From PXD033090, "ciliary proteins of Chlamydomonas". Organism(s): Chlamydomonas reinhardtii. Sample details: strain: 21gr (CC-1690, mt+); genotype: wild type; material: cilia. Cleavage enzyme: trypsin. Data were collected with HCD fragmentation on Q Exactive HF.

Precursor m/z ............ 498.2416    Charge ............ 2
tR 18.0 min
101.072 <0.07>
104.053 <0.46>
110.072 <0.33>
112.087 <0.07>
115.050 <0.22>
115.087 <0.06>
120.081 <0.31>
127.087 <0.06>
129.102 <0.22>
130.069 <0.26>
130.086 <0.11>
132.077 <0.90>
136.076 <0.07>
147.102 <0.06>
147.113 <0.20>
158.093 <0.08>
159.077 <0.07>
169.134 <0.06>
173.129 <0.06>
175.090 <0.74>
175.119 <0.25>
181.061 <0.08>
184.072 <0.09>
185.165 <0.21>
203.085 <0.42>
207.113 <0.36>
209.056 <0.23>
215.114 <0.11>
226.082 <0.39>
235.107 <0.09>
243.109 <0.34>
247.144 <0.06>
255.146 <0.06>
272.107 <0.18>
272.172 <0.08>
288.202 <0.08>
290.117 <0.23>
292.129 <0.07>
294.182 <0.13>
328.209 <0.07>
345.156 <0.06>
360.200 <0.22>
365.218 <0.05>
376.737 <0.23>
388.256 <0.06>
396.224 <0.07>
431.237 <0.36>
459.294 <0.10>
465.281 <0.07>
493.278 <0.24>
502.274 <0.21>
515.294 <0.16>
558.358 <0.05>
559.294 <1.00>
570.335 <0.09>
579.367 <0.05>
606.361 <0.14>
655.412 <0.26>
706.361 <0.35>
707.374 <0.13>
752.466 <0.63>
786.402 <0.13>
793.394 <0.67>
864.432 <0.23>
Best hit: MASFGAAGAGR
Confidence: 99%
Molecular formula: C41H66N14O13S; Theoretical neutral mass: 994.4654 Da; Precursor mass error: +3.2 ppm; Intensity explained: 48%; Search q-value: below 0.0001
Peak annotations:
101.072 <0.07> ?
104.053 <0.46> Imm-M
110.072 <0.33> ?
112.087 <0.07> Imm-R-NH3
115.050 <0.22> ?
115.087 <0.06> ?
120.081 <0.31> Imm-F
127.087 <0.06> ?
129.102 <0.22> ?
130.069 <0.26> ?
130.086 <0.11> ?
132.077 <0.90> ?
136.076 <0.07> ?
147.102 <0.06> ?
147.113 <0.20> ?
158.093 <0.08> y1-NH3
159.077 <0.07> AS internal
169.134 <0.06> ?
173.129 <0.06> ?
175.090 <0.74> a2
175.119 <0.25> y1
181.061 <0.08> ?
184.072 <0.09> ?
185.165 <0.21> ?
203.085 <0.42> b2
207.113 <0.36> SF-CO internal
209.056 <0.23> ?
215.114 <0.11> y2-NH3
226.082 <0.39> ?
235.107 <0.09> SF internal
243.109 <0.34> ?
247.144 <0.06> ?
255.146 <0.06> ?
272.107 <0.18> b3-H2O
272.172 <0.08> ?
288.202 <0.08> ?
290.117 <0.23> b3
292.129 <0.07> SFG internal
294.182 <0.13> ?
328.209 <0.07> ?
345.156 <0.06> ?
360.200 <0.22> y4
365.218 <0.05> ?
376.737 <0.23> ?
388.256 <0.06> ?
396.224 <0.07> ?
431.237 <0.36> y5
459.294 <0.10> ?
465.281 <0.07> ?
493.278 <0.24> ?
502.274 <0.21> y6
515.294 <0.16> ?
558.358 <0.05> ?
559.294 <1.00> y7
570.335 <0.09> ?
579.367 <0.05> ?
606.361 <0.14> ?
655.412 <0.26> ?
706.361 <0.35> y8
707.374 <0.13> ?
752.466 <0.63> ?
786.402 <0.13> ?
793.394 <0.67> y9
864.432 <0.23> y10
Probably mixed in: NQPPVAGAIK [z=2] - y1 147.113, b2 243.109, y4 388.256, y5 459.294, y6 558.358, y7 655.412, y8 752.466